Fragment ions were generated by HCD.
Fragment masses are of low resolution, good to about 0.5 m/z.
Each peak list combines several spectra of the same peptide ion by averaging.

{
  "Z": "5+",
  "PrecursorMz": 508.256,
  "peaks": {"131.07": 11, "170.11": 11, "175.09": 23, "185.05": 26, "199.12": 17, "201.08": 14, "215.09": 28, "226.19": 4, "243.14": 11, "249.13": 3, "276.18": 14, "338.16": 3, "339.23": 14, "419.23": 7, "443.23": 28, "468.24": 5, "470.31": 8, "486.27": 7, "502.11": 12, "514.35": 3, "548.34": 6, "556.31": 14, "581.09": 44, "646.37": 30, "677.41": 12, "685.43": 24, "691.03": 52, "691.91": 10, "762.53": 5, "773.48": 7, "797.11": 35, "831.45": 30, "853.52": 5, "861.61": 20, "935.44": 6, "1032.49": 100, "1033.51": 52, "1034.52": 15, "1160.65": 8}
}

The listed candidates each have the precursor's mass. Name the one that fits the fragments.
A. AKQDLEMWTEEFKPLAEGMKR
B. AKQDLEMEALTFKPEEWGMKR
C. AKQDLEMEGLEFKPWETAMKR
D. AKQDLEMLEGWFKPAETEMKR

Answer B: AKQDLEMEALTFKPEEWGMKR.

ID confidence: 99%
Ion assignments: y1 at 175.09, y5++ at 339.23, b4 at 443.23, y7++ at 468.24, y11+++ at 470.31, b5 at 556.31, y9++ at 581.09, y5 at 677.41, b6 at 685.43, y13++ at 797.11, y14++ at 861.61, y7 at 935.44, y8 at 1032.49, y8 iso1 at 1033.51